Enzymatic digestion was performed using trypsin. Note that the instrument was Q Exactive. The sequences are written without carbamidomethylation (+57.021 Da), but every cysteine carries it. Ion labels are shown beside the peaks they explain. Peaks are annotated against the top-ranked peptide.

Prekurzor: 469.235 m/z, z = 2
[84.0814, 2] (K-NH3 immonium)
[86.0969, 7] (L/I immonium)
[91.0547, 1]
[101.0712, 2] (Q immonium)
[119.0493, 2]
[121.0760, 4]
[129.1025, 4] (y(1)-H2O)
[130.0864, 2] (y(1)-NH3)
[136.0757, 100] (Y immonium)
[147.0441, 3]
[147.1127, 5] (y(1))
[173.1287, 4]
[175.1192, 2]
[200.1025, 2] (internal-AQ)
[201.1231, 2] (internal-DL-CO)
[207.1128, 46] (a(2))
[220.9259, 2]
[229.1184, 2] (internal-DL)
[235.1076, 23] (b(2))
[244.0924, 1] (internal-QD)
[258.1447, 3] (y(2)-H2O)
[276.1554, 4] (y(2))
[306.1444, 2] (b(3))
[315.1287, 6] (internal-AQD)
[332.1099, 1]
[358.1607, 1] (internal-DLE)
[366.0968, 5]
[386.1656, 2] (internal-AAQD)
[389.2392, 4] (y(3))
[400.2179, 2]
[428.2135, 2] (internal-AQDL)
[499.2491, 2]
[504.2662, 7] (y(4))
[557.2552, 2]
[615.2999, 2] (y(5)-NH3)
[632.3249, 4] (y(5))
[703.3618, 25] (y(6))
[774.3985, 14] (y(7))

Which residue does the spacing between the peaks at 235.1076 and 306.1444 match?
Gap: 71.0368 | Match: alanine (A) | Residue mass: 71.0371

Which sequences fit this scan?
{"YAAQDLEK": 0.99}

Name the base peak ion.
m/z 136.0757, ion Y immonium, the immonium ion of tyrosine.